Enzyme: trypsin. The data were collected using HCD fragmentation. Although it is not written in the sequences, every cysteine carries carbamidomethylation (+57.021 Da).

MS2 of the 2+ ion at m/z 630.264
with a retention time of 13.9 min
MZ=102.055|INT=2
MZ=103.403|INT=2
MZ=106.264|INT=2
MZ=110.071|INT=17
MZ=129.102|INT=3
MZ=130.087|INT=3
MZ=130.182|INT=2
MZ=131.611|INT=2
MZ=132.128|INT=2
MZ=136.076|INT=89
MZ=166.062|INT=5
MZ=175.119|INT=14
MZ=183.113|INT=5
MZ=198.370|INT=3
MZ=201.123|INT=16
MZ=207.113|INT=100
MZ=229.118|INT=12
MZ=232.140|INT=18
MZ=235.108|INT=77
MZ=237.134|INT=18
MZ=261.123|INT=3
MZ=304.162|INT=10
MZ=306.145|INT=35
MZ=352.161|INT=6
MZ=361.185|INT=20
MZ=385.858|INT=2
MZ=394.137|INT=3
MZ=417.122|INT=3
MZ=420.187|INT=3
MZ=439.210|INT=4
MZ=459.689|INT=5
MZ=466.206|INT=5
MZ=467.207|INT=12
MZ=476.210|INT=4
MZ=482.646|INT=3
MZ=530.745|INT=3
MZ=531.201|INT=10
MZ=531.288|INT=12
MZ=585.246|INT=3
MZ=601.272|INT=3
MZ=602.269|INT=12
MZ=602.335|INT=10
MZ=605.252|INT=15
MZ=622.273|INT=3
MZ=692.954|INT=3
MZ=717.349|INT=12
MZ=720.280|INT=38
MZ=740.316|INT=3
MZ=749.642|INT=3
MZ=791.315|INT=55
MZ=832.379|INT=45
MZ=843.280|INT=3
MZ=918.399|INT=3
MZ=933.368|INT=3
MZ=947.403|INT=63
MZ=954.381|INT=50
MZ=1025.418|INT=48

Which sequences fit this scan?
- AYAYADEDEGR: almost certain, 99%

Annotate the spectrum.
{"y1": 175.119, "y2": 232.140, "y3": 361.185, "y4": 476.210, "y5": 605.252, "y6": 720.280, "y7": 791.315, "y8": 954.381, "y9": 1025.418, "b2": 235.108, "b3": 306.145, "a2": 207.113, "imm(E)": 102.055, "imm(Y)": 136.076}

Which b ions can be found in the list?
b2 and b3.

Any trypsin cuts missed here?
Count: 0.

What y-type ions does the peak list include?
y1, y2, y3, y4, y5, y6, y7, y8 and y9.

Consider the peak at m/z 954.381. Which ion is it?
m/z 954.381 represents y8, namely the last 8 residues (YADEDEGR), charge 1+.